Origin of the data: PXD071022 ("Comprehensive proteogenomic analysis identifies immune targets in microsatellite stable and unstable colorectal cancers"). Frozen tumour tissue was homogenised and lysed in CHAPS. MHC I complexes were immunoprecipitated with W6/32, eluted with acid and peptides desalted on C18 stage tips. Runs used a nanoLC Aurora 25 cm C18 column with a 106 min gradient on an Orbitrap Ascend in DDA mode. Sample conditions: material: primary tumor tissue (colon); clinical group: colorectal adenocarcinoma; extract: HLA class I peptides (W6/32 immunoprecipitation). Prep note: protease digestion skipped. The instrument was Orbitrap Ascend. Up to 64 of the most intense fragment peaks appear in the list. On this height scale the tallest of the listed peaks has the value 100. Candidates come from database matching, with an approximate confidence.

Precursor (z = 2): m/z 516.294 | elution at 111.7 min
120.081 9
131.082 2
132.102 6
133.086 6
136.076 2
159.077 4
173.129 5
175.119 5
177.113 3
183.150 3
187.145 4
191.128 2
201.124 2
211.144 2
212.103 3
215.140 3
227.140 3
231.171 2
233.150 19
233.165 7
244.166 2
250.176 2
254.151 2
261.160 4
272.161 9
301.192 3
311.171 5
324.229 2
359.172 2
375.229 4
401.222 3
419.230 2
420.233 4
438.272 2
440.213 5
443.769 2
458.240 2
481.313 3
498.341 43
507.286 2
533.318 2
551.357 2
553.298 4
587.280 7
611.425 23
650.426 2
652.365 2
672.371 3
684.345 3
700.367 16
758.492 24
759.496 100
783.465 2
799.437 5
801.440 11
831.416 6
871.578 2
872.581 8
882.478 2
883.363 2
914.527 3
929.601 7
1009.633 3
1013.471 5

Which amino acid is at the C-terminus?
That is leucine or isoleucine (L/I).

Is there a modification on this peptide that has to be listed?
The answer is no.

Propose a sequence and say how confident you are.
FPNVEIVTI - 99%

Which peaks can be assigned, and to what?
132.102 -> y1 | 233.150 -> y2 | 359.172 -> b3 | 458.240 -> b4 | 587.280 -> b5 | 700.367 -> b6 | 799.437 -> b7 | 215.140 -> y2-H2O | 882.478 -> b8-H2O | 672.371 -> a6 | 507.286 -> parent-H2O²⁺ | 120.081 -> F immonium
Likely interfering peptide: TGIFLPILR, 2+, precursor 515.33. Ions: 159.077 -> b2 | 175.119 -> y1 | 272.161 -> b3 | 419.230 -> b4 | 498.341 -> y4 | 611.425 -> y5 | 758.492 -> y6 | 871.578 -> y7